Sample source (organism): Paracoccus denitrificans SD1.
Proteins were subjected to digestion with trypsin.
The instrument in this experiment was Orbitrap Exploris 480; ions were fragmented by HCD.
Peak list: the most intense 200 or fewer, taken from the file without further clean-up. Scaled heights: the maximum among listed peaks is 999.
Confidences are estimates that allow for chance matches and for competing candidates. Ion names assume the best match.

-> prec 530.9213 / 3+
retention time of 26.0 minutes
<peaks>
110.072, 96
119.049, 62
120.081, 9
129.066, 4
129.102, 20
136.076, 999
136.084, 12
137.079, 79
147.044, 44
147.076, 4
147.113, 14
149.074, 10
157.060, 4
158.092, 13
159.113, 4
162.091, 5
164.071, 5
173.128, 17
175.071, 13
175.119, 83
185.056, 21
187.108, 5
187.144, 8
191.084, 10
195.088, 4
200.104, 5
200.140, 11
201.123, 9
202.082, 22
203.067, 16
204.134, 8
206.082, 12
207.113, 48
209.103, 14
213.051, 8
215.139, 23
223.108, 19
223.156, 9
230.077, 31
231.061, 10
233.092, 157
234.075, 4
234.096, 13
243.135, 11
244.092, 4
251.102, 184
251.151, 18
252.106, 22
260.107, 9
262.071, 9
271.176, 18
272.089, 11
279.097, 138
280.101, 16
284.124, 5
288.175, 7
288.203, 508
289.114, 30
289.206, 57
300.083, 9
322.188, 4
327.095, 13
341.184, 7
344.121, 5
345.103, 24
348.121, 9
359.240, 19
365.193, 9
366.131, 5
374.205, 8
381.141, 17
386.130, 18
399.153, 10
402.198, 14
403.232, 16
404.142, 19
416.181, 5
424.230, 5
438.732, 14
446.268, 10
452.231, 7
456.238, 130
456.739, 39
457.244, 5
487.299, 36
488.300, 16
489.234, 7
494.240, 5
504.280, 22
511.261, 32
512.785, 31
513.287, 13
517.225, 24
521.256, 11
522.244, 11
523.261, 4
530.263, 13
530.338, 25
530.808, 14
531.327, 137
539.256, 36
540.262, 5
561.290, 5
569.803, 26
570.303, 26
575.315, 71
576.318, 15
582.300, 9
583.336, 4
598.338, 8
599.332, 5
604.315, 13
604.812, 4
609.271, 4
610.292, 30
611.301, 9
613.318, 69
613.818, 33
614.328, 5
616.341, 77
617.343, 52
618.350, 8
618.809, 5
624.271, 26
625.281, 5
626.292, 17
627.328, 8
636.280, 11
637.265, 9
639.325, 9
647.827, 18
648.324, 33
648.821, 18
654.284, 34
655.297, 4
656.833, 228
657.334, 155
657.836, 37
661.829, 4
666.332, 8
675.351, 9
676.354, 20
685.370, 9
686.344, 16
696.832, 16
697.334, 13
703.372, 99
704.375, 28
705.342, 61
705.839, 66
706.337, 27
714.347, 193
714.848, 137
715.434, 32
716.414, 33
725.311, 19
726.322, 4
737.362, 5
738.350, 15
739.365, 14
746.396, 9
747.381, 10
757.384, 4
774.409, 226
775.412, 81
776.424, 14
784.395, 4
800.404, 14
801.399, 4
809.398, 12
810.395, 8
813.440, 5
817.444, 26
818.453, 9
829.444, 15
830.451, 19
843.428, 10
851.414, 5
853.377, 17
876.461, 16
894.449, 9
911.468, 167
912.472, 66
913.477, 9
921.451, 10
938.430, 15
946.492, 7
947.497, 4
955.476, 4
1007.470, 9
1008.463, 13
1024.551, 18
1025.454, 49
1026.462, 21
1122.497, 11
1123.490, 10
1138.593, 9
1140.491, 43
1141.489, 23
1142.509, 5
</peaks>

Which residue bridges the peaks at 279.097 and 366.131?
The gap comes to 87.034. The residue that fits is serine (S), residue mass 87.032.

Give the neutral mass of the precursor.
1589.742 Da, the result of (m/z minus 1.00728) times 3.

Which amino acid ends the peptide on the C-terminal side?
R, that is, arginine.

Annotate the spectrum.
175.119 -> y1 +R | 288.203 -> y2 +L | 403.232 -> y3 +D | 504.280 -> y4 +T | 575.315 -> y5 +A | 703.372 -> y6 +Q | 774.409 -> y7 +A | 911.468 -> y8 +H | 456.238 -> y8 2+ | 1024.551 -> y9 +L | 512.785 -> y9 2+ | 1138.593 -> y10 +N | 569.803 -> y10 2+ | 613.318 -> y11 2+ +S | 656.833 -> y12 2+ +S | 714.347 -> y13 2+ +D | 279.097 -> b2 +YD | 366.131 -> b3 +S | 158.092 -> y1-NH3 | 271.176 -> y2-NH3 | 686.344 -> y6-NH3 | 757.384 -> y7-NH3 | 894.449 -> y8-NH3 | 561.290 -> y10-NH3 2+ | 604.315 -> y11-H2O 2+ | 647.827 -> y12-H2O 2+ | 648.324 -> y12-NH3 2+ | 705.342 -> y13-H2O 2+ | 705.839 -> y13-NH3 2+ | 348.121 -> b3-H2O | 251.102 -> a2 | 147.076 -> internal SS-CO | 157.060 -> internal SS-H2O | 175.071 -> internal SS | 185.056 -> internal DS-H2O | 200.104 -> internal AQ | 202.082 -> internal SN | 203.067 -> internal DS | 209.103 -> internal HA | 223.156 -> internal LH-CO | 251.151 -> internal LH | 289.114 -> internal SSN | 322.188 -> internal LHA | 365.193 -> internal NLH | 402.198 -> internal SSNL | 404.142 -> internal DSSN | 416.181 -> internal QATD | 110.072 -> imm. H | 136.076 -> imm. Y | 137.079 -> imm. Y iso1 | 252.106 -> a2 iso1 | 280.101 -> b2 iso1 | 289.206 -> y2 iso1 | 456.739 -> y8 2+ iso1 | 457.244 -> y8 2+ iso2 | 513.287 -> y9 2+ iso1 | 570.303 -> y10 2+ iso1 | 576.318 -> y5 iso1 | 604.812 -> y11-H2O 2+ iso1 | 613.818 -> y11 2+ iso1 | 648.821 -> y12-NH3 2+ iso1 | 657.334 -> y12 2+ iso1 | 657.836 -> y12 2+ iso2 | 704.375 -> y6 iso1 | 706.337 -> y13-NH3 2+ iso1 | 714.848 -> y13 2+ iso1 | 775.412 -> y7 iso1 | 912.472 -> y8 iso1 | 913.477 -> y8 iso2

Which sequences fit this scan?
* YDSSNLHAQATDLR, probability 99%
Likely interfering peptide: DNNVEQALR/2 at m/z 529.76, with 230.077 -> b2 | 344.121 -> b3 | 359.240 -> y3 | 487.299 -> y4 | 616.341 -> y5